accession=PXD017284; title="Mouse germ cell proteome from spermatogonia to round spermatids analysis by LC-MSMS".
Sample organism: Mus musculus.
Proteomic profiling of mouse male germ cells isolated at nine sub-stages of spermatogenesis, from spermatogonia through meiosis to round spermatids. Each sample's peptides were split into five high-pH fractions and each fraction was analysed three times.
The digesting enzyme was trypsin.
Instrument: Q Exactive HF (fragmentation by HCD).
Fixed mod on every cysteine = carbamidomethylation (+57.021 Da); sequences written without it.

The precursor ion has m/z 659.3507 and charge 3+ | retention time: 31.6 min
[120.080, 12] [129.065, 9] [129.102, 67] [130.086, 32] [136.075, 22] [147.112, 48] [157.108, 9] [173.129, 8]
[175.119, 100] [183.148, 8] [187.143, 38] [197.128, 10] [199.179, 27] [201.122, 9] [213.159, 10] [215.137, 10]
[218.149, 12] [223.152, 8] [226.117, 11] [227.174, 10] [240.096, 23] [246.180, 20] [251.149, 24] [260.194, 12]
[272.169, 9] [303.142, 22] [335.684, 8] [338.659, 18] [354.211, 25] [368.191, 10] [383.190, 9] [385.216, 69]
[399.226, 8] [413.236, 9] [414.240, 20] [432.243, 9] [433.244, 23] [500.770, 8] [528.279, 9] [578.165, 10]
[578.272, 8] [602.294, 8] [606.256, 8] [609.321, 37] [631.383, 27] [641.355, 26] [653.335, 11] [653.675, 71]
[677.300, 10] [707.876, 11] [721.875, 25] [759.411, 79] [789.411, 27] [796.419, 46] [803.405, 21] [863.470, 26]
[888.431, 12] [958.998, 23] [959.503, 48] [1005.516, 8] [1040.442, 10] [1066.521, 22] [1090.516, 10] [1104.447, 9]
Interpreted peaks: imm. Y (136.08) | y(1)-H2O (157.11) | y(1) (175.12) | int. PV (197.13) | int. PQ (226.12) | int. IH (251.15) | b(5)++ (335.68) | y(3)-NH3 (354.21) | b(3)-NH3 (368.19) | b(3) (385.22) | b(7)-NH3++ (432.24) | b(8)-NH3++ (500.77) | b(10)++ (609.32) | b(5)-NH3 (653.34) | p-NH3+++ (653.68) | b(12)++ (721.88) | y(6) (759.41) | y(13)++ (796.42) | b(13)++ (803.41) | b(7)-NH3 (863.47)
Candidate: RLDERPIHAEPQYPVR (90%)
Modifications: none; Chemical formula: C87H138N28O25; Theoretical neutral mass: 1975.0388 Da; Bonds covered: 6 of 15; Observed mass: 1975.030 Da; Residues the ladder does not order: R1-D3, E4-R5, P6-E10, P11-Q12, P14-V15